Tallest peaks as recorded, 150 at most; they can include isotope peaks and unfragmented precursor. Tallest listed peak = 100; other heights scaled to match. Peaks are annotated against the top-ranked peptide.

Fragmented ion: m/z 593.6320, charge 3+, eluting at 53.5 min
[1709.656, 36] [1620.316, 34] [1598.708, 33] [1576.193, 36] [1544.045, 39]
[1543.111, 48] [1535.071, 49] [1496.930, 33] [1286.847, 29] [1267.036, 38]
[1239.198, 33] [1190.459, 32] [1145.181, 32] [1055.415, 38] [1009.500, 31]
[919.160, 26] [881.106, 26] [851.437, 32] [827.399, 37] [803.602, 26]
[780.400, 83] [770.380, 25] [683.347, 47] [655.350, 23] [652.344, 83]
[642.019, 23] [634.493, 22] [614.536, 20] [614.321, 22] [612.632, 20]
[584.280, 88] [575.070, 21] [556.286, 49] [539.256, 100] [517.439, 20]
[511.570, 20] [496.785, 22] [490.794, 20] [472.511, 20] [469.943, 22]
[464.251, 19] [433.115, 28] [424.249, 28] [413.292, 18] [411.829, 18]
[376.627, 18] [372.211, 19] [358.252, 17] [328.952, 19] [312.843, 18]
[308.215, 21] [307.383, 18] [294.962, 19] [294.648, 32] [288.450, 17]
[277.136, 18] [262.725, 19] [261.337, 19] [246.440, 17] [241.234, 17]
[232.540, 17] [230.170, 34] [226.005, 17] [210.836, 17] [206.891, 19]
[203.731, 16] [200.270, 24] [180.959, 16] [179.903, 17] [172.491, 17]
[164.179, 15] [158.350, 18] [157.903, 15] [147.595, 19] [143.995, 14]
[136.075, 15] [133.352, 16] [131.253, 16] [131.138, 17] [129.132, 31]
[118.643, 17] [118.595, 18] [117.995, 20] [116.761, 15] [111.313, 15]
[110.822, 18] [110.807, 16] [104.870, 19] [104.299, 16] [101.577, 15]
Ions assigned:
y5 539.256
y6 652.344
y7 780.400
y8 851.437
y10 1009.500
b2 424.249
b3 584.280
b4 683.347
b5 770.380
b6 827.399
a3 556.286
a4 655.350
imm. Y 136.075
tag ion 230.170
reporter ion 129.132
reporter ion 131.138
Peptide call: [TMT6plex]-HGC[Carbamidomethyl]VSGTAQLGYSGR
Estimated confidence: 99%
Mods: a TMT 6/10/11-plex tag on the N-terminus and carbamidomethylation on C3
Error: +0.5 ppm
Matched intensity: 30%
Bond coverage: 9 of 14
Source protein: H-type lectin domain-containing protein (MGAL_10B088974, A0A8B6FPG5)
Protein positions: 157-171
Taxon: Mytilus galloprovincialis
Residues the ladder does not order: H1-G2, G11-R15

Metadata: Species sampled: Mytilus galloprovincialis. The sample was digested using trypsin. The spectra were recorded on LTQ Orbitrap Elite.